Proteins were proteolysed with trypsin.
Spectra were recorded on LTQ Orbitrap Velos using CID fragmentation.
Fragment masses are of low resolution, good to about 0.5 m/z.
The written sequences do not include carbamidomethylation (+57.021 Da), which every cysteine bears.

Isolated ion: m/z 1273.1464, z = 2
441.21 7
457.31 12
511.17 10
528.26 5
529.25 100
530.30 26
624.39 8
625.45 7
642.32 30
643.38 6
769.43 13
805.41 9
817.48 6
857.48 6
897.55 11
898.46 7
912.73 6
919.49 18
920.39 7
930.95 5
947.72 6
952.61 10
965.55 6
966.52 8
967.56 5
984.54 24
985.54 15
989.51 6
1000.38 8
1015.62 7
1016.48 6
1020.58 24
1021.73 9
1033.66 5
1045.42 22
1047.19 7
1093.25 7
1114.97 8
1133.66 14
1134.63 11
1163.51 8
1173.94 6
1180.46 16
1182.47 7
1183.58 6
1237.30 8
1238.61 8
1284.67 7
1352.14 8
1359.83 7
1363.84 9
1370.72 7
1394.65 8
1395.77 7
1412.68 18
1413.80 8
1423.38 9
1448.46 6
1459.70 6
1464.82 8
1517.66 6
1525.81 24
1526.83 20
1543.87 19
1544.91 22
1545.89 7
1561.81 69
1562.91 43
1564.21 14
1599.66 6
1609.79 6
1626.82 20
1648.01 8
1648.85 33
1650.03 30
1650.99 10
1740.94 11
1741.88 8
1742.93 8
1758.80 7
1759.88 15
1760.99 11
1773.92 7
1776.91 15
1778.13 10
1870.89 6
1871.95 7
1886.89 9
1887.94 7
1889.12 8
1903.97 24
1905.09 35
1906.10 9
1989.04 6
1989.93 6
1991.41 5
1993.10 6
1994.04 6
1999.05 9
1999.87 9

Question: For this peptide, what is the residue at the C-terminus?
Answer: Lysine [K].

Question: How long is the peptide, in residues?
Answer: The peptide is 24 residues long.

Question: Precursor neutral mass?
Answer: Applying (m/z − 1.00728) × 2 yields 2544.278 Da.

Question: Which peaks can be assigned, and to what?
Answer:
mz,ion
457.31,b5
529.25,y5
530.30,y5 isotope
624.39,y6-H2O or b7-NH3
642.32,y6
643.38,y6 isotope
769.43,b8
805.41,y7
897.55,b9
898.46,b9 isotope
919.49,y8
920.39,y8 isotope
952.61,b18^2
966.52,b10-H2O
984.54,b10
985.54,b10 isotope
1020.58,y9
1021.73,y9 isotope
1133.66,y10
1134.63,y10 isotope
1182.47,b12
1183.58,b12 isotope
1363.84,y12
1394.65,b14-H2O
1412.68,b14
1413.80,b14 isotope
1464.82,y13
1525.81,b15
1526.83,b15 isotope
1543.87,y14-H2O
1561.81,y14
1562.91,y14 isotope
1609.79,b16-NH3
1626.82,b16
1648.85,y15
1650.03,y15 isotope
1740.94,b17
1741.88,b17 isotope
1759.88,y16-NH3
1760.99,y16-NH3 isotope
1776.91,y16
1886.89,b18-NH3
1903.97,b18
1905.09,y17
1906.10,y17 isotope
1989.04,a19
1999.05,b19-H2O
1999.87,b19-H2O isotope

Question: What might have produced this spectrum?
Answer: KAEGAPSQQSPTTELTNYLPDLGK (confident, 99%)